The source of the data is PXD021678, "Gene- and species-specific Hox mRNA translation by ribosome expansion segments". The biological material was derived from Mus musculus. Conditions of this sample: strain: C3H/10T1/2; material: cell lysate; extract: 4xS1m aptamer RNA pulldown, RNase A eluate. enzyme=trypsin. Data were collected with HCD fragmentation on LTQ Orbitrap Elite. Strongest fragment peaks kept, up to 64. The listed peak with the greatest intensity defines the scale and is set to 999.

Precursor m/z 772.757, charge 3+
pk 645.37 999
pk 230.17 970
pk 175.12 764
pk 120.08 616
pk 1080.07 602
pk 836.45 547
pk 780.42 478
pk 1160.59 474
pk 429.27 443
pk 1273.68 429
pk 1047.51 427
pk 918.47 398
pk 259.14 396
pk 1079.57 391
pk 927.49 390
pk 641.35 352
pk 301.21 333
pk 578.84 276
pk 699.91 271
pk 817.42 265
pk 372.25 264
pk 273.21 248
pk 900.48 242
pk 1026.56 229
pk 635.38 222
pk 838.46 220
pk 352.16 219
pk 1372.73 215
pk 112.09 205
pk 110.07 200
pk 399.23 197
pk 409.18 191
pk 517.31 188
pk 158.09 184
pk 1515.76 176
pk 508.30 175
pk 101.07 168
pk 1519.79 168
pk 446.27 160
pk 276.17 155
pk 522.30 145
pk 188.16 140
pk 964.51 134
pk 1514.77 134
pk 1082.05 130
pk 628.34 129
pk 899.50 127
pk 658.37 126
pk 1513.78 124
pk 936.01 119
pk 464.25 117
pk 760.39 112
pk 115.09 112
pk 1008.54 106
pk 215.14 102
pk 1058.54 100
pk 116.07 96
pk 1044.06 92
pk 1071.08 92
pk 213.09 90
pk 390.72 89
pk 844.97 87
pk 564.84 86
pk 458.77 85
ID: (tmt)-AAGPDRFVLLETGDQAGITR
How sure: firm, 99%
Calculated mass: 2315.2436 Da
Explained intensity: 78%
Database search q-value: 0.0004
Protein: Zinc finger CCCH-type antiviral protein 1 (Zc3hav1, Q3UPF5)
Observed mass: 2315.249 Da
Peak assignments:
- y1, 175.12
- y2, 276.17
- y4, 446.27
- y5, 517.31
- y6, 645.37
- y7, 760.39
- y8, 817.42
- y9, 918.47
- y10, 1047.51
- y11, 1160.59
- y12, 1273.68
- y13, 1372.73
- y15(2+), 838.46
- y19(2+), 1008.54
- b1, 301.21
- b2, 372.25
- b3, 429.27
- b5, 641.35
- b6(2+), 399.23
- b8(2+), 522.30
- b9(2+), 578.84
- b10(2+), 635.38
- b11(2+), 699.91
- b14(2+), 836.45
- b15(2+), 900.48
- b16(2+), 936.01
- b17(2+), 964.51
- y1-17, 158.09
- y2-17, 259.14
- y6-17, 628.34
- b6-17, 780.42
- b6-17(2+), 390.72
- b7-17, 927.49
- b7-17(2+), 464.25
- b8-17, 1026.56
- a1, 273.21
- int(PD), 213.09
- int(IT), 215.14
- imm(Q), 101.07
- imm(R-17), 112.09
- imm(F), 120.08
- cleaved tag, 230.17